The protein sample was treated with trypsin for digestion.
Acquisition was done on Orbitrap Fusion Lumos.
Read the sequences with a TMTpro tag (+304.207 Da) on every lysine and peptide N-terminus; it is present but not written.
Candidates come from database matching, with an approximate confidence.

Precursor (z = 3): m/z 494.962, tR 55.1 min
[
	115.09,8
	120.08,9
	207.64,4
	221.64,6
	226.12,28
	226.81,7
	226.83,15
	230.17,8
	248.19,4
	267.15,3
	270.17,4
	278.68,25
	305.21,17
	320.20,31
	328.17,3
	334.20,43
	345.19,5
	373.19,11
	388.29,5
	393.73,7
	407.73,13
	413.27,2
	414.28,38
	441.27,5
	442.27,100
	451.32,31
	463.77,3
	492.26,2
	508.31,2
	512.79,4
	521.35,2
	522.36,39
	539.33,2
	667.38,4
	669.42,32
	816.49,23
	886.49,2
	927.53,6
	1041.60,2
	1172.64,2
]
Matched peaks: 442.27 b1; 334.20 b3++; 522.36 y2; 414.28 a1; 669.42 y3; 451.32 y1; 226.12 internal PQ; 816.49 y4; 305.21 intact tag; 407.73 b4++; 373.19 internal PQF; 120.08 immonium F; 927.53 y5-NH3; 221.64 b1++; 270.17 b2++; 667.38 b3; 512.79 y6-NH3++; 1041.60 y6; 539.33 b2
ID: HPQFFAK
Chance of being right: 99%
Modifications: only the fixed ones; Formula: C59[13C]14H109N13[15N]4O15; Intensity explained: 74%; Bond coverage: 6 of 6; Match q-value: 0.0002; Observed mass: 1481.864 Da; Order taken from the database: none